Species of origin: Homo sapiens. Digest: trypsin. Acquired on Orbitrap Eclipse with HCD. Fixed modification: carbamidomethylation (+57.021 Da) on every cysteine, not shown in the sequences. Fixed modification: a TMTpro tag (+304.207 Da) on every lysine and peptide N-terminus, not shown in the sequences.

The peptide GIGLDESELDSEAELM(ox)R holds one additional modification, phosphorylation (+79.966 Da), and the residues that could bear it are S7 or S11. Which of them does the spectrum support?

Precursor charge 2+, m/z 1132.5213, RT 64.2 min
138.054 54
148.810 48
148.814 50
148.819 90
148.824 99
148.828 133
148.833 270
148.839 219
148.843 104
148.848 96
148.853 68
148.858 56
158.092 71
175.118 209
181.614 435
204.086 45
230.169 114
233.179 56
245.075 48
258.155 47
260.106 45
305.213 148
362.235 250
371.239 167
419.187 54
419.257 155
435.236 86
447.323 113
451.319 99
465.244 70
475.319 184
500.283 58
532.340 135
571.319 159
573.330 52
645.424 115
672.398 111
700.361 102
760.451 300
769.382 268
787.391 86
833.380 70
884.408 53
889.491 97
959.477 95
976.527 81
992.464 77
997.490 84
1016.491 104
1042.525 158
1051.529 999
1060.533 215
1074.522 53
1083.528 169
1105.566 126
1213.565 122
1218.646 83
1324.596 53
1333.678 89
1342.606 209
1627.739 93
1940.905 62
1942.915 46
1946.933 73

The site is S11, that is, GIGLDESELDS(ph)EAELM(ox)R. ion(s): b8+ at 1105.566, b9+ at 1218.646 and b10+ at 1333.678 | fits: S11 | does not fit: S7.

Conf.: 99%
Peak assignments:
158.09: y1-NH3+
175.12: y1+
258.16: y2-CH4SO+
305.21: cleaved tag
362.24: b1+
371.24: y3-CH4SO+
435.24: y3+
447.32: a2+
475.32: b2+
500.28: y4-CH4SO+
532.34: b3+
571.32: y5-CH4SO+
645.42: b4+
700.36: y6-CH4SO+
760.45: b5+
833.38: y7-H3PO4+
889.49: b6+
976.53: b7+
1083.53: parent-H3PO4++
1105.57: b8+
1218.65: b9+
1333.68: b10+